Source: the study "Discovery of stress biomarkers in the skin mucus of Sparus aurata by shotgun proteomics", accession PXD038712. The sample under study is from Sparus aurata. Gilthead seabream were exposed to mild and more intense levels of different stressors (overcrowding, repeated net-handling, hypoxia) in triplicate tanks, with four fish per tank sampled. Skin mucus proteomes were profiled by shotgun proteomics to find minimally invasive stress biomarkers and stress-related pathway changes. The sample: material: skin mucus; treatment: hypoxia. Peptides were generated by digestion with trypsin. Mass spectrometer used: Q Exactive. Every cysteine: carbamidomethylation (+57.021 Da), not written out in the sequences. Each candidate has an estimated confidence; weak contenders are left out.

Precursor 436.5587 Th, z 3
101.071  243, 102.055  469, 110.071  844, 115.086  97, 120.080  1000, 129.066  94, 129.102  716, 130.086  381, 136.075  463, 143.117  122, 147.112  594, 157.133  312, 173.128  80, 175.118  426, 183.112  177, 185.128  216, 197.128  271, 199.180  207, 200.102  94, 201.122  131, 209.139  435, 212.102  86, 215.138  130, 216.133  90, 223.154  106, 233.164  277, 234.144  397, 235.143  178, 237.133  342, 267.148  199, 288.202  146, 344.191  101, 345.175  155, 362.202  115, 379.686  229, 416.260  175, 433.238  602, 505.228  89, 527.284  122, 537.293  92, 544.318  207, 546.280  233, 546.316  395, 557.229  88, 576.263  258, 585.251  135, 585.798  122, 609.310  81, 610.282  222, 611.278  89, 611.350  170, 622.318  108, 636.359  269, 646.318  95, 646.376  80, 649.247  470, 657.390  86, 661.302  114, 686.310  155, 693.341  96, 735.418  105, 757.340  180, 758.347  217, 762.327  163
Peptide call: M(+15.99)SREEILAQSK
Estimated confidence: confident
Alternatives: nothing close
Modified residues: oxidation on M1 | Elemental formula: C53H94N16O20S | From protein: Myosin-9 (MYH9, A0A671YF00) | Protein positions: 1671-1681 | Organism: Sparus aurata | Measured neutral mass: 1306.654 Da | Order not shown by the fragments: M1-S2, R3-I6
Ion assignments: 147.112 is y1 | 234.144 is y2 | 362.202 is y3 | 433.238 is y4 | 546.316 is y5 | 537.293 is y9 2+ | 129.102 is y1-H2O | 130.086 is y1-NH3 | 216.133 is y2-H2O | 344.191 is y3-H2O | 345.175 is y3-NH3 | 101.071 is imm(Q) | 102.055 is imm(E)